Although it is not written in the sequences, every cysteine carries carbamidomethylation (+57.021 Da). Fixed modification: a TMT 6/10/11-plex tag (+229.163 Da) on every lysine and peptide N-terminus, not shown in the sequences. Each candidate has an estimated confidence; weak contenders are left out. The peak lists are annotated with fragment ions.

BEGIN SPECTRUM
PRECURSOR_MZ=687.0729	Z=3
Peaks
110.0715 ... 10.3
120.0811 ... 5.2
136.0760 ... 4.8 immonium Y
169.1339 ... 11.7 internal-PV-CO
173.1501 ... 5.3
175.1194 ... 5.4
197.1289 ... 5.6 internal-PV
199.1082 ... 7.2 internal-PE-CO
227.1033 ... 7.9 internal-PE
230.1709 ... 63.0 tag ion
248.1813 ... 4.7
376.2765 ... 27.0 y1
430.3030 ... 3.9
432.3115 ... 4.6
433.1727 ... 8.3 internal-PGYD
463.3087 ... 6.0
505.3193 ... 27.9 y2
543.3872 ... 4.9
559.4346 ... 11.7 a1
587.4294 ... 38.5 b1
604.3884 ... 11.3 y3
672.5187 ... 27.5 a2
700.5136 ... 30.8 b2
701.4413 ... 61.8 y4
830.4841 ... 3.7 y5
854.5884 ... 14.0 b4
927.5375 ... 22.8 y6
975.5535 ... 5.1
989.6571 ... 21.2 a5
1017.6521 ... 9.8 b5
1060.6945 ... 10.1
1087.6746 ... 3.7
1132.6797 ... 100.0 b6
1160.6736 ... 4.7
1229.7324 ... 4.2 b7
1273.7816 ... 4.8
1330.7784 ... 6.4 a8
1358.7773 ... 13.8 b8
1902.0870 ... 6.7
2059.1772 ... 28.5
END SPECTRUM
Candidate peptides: {"KIPGYDPEPVEK": 0.99}
Modified residues: only the fixed ones; Formula: C87[13C]12H158N17[15N]3O26; Monoisotopic mass: 2058.1970 Da; Precursor mass error: -0.1 ppm; Share of listed intensity explained: 83%; Backbone bonds with an ion: 10 of 11; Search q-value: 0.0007; Source protein: Nucleolar MIF4G domain-containing protein 1 (NOM1, Q5C9Z4)

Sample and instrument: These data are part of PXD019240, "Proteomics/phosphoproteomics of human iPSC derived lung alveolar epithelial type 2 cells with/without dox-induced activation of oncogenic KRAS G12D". The sample comes from Homo sapiens. The sample: strain: iPSC line with NKX2-1 GFP and SFTPC tdTomato reporters; material: iPSC-derived alveolar epithelial type 2 cells; genotype: doxycycline-inducible KRAS G12D in AAVS1; extract: whole proteome; tmt mix: doxycycline vs vehicle. Digestion was done with trypsin. Tandem mass spectra were obtained on Q Exactive HF-X. Where isotope peaks gave a fragment's charge, it was converted to its singly charged m/z.